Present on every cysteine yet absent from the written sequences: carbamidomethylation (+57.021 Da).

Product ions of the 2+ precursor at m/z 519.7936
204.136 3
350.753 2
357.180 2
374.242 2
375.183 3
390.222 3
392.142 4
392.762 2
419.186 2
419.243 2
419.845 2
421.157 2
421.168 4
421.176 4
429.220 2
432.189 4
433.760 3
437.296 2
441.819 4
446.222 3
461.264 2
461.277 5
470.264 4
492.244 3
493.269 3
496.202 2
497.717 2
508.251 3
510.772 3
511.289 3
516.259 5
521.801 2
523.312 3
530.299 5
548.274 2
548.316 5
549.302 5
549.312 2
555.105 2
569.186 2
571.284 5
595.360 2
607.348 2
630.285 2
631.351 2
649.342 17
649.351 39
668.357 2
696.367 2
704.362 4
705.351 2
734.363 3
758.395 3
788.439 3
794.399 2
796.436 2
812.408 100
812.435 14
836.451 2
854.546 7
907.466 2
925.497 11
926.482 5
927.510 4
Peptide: IIYTSSVAGK (99%)
Theoretical neutral mass: 1037.5757 Da
Bond coverage: 6 of 9
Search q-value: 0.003
From protein: TonB-dependent receptor (CC_3013, Q9A430)
Location: 822-831
Protein's organism: Caulobacter vibrioides
Specificity: one end was not made by the enzyme
Residues whose order the peaks leave open: T4-S5, V7-A8, G9-K10
Peak labels: 204.136 y_2, 374.242 y_4, 461.277 y_5, 511.289 precursor-NH3++, 530.299 y_6-H2O, 631.351 y_7-H2O, 649.351 y_7, 794.399 y_8-H2O, 812.408 y_8, 925.497 y_9

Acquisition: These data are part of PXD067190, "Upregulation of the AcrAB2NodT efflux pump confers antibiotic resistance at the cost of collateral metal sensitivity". Origin (species): Caulobacter vibrioides. Recorded for this sample: material: whole cells (total protein fraction). The protease used was trypsin. Instrument for these spectra: timsTOF Pro.